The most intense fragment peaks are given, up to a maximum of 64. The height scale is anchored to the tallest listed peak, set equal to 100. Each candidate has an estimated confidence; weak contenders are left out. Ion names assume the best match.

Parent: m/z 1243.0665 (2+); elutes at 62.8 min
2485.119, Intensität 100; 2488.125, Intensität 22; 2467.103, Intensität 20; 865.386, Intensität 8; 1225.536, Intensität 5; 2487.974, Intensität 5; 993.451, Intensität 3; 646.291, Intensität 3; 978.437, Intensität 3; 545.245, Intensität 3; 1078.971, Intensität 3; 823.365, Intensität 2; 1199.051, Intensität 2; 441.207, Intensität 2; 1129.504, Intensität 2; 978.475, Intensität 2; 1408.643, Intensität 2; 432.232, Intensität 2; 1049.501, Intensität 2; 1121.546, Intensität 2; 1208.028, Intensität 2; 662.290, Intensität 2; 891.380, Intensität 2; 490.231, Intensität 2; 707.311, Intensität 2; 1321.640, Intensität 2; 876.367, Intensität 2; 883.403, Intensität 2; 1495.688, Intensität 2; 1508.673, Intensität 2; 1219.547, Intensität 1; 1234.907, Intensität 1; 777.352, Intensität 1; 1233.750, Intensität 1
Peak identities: 707.311 y6, 865.386 y8, 978.475 y9, 1049.501 y10, 1408.643 y14, 1495.688 y15, 1078.971 y21²⁺, 777.352 b7, 891.380 b8, 2485.119 prec
Best candidate: TNIFADDNVSSSNAALGTYASN(-17.03)NR [15%]; TNIFADDNVSSSNAALGTYASNN(-17.03)R [15%]; another sequence or form [70%]

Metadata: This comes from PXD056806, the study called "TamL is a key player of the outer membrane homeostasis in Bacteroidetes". Material from Flavobacterium johnsoniae was analysed. Sample details: medium: CYE medium. Protein digestion was performed with trypsin. Run on timsTOF Pro.